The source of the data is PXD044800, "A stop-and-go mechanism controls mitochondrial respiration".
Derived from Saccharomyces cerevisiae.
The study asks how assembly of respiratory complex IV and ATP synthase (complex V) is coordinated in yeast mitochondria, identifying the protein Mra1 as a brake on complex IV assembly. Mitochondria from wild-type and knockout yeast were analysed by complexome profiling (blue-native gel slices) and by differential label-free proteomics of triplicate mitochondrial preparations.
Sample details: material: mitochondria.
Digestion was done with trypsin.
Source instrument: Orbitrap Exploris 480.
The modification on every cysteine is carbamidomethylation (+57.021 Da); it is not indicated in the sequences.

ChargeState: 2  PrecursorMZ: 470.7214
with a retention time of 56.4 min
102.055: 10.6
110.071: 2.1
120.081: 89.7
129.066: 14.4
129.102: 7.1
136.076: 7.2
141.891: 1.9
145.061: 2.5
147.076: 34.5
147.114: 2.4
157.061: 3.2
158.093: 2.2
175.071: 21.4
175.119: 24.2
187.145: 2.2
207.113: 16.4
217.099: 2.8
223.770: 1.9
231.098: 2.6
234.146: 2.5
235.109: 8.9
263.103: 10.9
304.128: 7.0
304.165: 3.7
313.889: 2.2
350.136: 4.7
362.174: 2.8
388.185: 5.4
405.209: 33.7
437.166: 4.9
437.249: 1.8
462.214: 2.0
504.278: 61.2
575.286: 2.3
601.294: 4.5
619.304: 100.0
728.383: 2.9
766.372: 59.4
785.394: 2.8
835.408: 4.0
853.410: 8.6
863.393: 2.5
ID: SSFDVTER
Confidence: almost certain
PTMs: none | Molecular formula: C39H61N11O16 | Intensity explained: 89% | Bonds covered: 7 of 7 | Protein: Respiratory supercomplex factor 1, mitochondrial (RCF1, Q03713) | Residues: 6-13 | Taxon: Saccharomyces cerevisiae | Observed mass: 939.428 Da | Residues the ladder does not order: none
Annotated peaks:
| m/z | ion |
|---|---|
| 175.119 | y1 |
| 304.165 | y2 |
| 405.209 | y3 |
| 504.278 | y4 |
| 619.304 | y5 |
| 766.372 | y6 |
| 853.410 | y7 |
| 175.071 | b2 |
| 437.166 | b4 |
| 158.093 | y1-NH3 |
| 388.185 | y3-NH3 |
| 601.294 | y5-H2O |
| 157.061 | b2-H2O |
| 304.128 | b3-H2O |
| 147.076 | a2 |
| 207.113 | internal SF-CO |
| 231.098 | internal TE |
| 235.109 | internal SF |
| 263.103 | internal FD |
| 350.136 | internal SFD |
| 362.174 | internal FDV |
| 102.055 | imm. E |
| 120.081 | imm. F |